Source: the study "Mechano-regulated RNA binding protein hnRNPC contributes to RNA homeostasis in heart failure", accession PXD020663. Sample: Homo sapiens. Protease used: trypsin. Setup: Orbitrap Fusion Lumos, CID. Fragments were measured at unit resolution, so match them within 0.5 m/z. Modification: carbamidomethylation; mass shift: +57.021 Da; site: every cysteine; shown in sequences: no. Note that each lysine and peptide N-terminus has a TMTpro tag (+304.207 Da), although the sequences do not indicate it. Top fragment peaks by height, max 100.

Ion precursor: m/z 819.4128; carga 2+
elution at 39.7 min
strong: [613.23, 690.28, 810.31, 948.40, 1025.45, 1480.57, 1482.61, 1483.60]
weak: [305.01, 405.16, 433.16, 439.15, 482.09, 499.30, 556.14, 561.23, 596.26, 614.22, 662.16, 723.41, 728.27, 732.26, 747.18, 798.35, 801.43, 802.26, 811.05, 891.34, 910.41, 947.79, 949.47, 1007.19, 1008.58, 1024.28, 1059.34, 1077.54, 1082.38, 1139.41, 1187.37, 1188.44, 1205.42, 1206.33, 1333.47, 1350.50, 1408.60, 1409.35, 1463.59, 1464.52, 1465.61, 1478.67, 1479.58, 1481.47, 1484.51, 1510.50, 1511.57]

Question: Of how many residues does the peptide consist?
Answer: 12 residues.

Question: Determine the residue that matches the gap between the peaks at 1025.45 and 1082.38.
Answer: Gap: 56.93 | Match: glycine (G) | Residue mass: 57.02

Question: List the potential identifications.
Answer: QQEGYDGGPNLR (confidence 0.99)

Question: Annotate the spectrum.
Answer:
405.16 a1
433.16 b1
556.14 y5
561.23 b2
596.26 y6-NH3
613.23 y6
614.22 y6 iso1
690.28 b3
728.27 y7
747.18 b4
810.31 precursor-H2O++
811.05 precursor-NH3++
910.41 b5
948.40 y9
949.47 y9 iso1
1025.45 b6
1059.34 y10-H2O
1077.54 y10
1082.38 b7
1139.41 b8
1188.44 y11-NH3
1205.42 y11
1206.33 y11 iso1
1350.50 b10
1463.59 b11
1464.52 b11 iso1

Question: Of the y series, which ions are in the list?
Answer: y5, y6, y7, y9, y10 and y11.

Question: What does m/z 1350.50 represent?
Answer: m/z 1350.50 is labelled b10, which refers to the first 10 residues (QQEGYDGGPN), charge 1+.